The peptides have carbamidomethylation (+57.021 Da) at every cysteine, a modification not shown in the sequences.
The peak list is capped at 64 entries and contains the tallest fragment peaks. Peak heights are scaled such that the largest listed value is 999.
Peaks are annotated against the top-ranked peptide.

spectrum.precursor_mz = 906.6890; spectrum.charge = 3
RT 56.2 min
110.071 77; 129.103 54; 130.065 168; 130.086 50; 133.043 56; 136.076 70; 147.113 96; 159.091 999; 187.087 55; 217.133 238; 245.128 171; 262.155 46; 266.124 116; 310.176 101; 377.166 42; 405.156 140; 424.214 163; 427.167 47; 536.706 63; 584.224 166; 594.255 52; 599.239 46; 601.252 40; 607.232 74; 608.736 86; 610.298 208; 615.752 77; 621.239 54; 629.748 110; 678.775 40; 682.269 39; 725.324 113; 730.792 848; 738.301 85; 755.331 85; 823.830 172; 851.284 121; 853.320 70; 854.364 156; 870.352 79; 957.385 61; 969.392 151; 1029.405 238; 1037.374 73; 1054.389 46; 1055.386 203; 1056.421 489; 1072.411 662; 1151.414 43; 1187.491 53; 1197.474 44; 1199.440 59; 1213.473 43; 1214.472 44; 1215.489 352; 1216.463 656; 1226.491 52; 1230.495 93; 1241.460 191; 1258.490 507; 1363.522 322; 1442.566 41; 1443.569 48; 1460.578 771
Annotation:
| m/z | ion |
|---|---|
| 147.113 | y1 |
| 310.176 | y2 |
| 424.214 | y3 |
| 610.298 | y4 |
| 725.324 | y5 |
| 854.364 | y6 |
| 969.392 | y7 |
| 1056.421 | y8 |
| 1216.463 | y9 |
| 608.736 | y9++ |
| 1363.522 | y10 |
| 682.269 | y10++ |
| 1460.578 | y11 |
| 730.792 | y11++ |
| 823.830 | y12++ |
| 266.124 | b2 |
| 584.224 | b5 |
| 755.331 | b6 |
| 870.352 | b7 |
| 957.385 | b8 |
| 1072.411 | b9 |
| 536.706 | b9++ |
| 1258.490 | b10 |
| 629.748 | b10++ |
| 129.103 | y1-H2O |
| 130.086 | y1-NH3 |
| 1199.440 | y9-NH3 |
| 1442.566 | y11-H2O |
| 738.301 | b6-NH3 |
| 853.320 | b7-NH3 |
| 427.167 | b7-NH3++ |
| 1054.389 | b9-H2O |
| 1055.386 | b9-NH3 |
| 1241.460 | b10-NH3 |
| 621.239 | b10-NH3++ |
| 1230.495 | a10 |
| 217.133 | internal-PF-CO |
| 245.128 | internal-PF |
| 405.156 | internal-PFC |
| 110.071 | imm H |
| 133.043 | imm C(cam) |
| 136.076 | imm Y |
| 159.091 | imm W |
| 1443.569 | y11-H2O isotope |
Top hit: HQSACK(+43.01)DSDWPFCSDEDWNYK [good]
Bonds covered: 17 of 20; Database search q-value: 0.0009; Source protein: Fibrinogen alpha chain (FGA, P02671); Position in protein: 43-63; Neutral mass: 2717.045 Da; Residues the ladder does not order: H1-Q2, S3-C5

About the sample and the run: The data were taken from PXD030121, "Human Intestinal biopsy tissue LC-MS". The sample was sourced from Homo sapiens. Digestion protease: trypsin. Instrument: Orbitrap Exploris 480 (fragmentation by HCD).